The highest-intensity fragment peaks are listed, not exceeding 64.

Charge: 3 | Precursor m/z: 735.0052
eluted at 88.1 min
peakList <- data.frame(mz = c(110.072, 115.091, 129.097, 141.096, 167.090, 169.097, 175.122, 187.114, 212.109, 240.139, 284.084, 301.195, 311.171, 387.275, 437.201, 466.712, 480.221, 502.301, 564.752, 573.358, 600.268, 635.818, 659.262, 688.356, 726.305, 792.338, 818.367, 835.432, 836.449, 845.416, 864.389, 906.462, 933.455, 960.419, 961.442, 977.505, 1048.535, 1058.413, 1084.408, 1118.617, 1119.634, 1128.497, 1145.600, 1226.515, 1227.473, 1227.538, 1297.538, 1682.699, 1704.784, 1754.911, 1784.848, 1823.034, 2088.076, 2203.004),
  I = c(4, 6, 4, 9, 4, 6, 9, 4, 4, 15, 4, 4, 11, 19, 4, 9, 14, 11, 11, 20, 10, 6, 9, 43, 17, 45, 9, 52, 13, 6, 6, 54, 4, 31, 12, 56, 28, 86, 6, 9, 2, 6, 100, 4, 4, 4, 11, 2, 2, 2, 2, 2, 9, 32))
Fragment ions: y1 +R = 175.12, y3 +LV = 387.28, y4 +D = 502.30, y6 +DA = 688.36, y7 +F = 835.43, y8 +A = 906.46, y9 +A = 977.51, y10 +A = 1048.54, y11 +P = 1145.60, b5 = 480.22, b10 = 1058.41, b12 +PA = 1226.52, b13 +A = 1297.54, b8-H3PO4 = 792.34, parent = 2203.00, internal-PA = 169.10, internal-APAA = 311.17, imm. H = 110.07
Proposed peptide: AAAEHWGS[+79.9663]PAPAAAFDADLVR
How sure: confident, 99%
Modified residues: phosphorylation on S8
Chemical formula: C95H140N27O32P
Calculated mass: 2201.9895 Da
Error: +1.9 ppm
Explained intensity: 68%
Precursor neutral mass: 2201.994 Da
Stretches of unproven order: A1-H5, W6-A10, D16-A17, L19-V20

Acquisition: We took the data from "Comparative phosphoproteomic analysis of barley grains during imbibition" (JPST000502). Embryos from imbibed half-grains were extracted in 8 M urea, digested with Lys-C and trypsin, and SDB-XC desalted. Phosphopeptides were enriched by HAMMOC titania tips and analysed by LC-MS/MS on a TripleTOF 5600. The sample: organism: Hordeum vulgare; strain: Golden Promise; material: embryo; extract: phosphopeptide enrichment (HAMMOC, titania). Digestion of the proteins employed trypsin. The spectra were recorded on TripleTOF 5600.